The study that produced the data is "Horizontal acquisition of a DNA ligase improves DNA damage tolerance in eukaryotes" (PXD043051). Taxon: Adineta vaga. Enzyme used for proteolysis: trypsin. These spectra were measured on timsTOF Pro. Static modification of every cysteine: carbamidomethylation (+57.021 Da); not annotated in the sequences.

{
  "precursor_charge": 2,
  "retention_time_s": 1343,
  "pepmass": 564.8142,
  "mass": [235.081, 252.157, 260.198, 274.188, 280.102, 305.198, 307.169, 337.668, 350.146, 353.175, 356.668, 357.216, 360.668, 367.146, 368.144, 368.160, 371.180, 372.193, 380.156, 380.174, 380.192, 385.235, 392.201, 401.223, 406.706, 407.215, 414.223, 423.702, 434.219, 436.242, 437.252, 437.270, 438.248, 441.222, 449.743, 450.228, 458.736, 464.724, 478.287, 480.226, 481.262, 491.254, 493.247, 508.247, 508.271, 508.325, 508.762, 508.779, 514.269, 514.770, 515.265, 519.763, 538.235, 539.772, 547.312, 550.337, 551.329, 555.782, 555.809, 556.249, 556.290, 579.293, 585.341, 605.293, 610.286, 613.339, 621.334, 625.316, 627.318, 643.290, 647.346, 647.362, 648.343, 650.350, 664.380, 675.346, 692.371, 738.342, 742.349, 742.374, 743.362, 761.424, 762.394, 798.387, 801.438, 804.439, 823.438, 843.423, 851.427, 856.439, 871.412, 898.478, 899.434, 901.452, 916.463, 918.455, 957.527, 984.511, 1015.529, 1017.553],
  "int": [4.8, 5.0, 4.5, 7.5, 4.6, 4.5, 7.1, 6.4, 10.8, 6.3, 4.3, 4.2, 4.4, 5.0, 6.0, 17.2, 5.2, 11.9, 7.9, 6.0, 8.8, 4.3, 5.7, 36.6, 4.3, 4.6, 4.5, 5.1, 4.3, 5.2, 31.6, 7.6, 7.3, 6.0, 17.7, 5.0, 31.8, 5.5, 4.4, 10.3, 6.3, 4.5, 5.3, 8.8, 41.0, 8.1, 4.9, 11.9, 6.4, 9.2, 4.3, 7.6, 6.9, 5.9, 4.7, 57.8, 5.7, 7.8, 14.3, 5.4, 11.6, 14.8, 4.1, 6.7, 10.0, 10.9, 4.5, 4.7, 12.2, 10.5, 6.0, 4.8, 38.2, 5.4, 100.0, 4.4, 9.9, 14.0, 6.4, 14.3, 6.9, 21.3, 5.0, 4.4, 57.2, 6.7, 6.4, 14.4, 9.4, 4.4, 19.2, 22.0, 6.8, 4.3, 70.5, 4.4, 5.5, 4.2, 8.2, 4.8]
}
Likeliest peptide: LVDHNIYVR
Certainty: 0.99
Elemental formula: C51H81N15O14
Theoretical neutral mass: 1127.6087 Da
Intensity explained: 44%
Bonds covered: 7 of 8
Observed mass: 1127.614 Da
Order not fixed by the main ion series: V8-R9
Assignments:
ion	m/z
y2	274.19
y6^2	401.22
y3	437.25
y7-17^2	450.23
y7^2	458.74
y8^2	508.27
y4	550.34
parent-18^2	555.81
b5	579.29
y5-17	647.35
y5	664.38
b6-17	675.35
b6	692.37
y6	801.44
y7-17	899.43
y7	916.46
y8	1015.53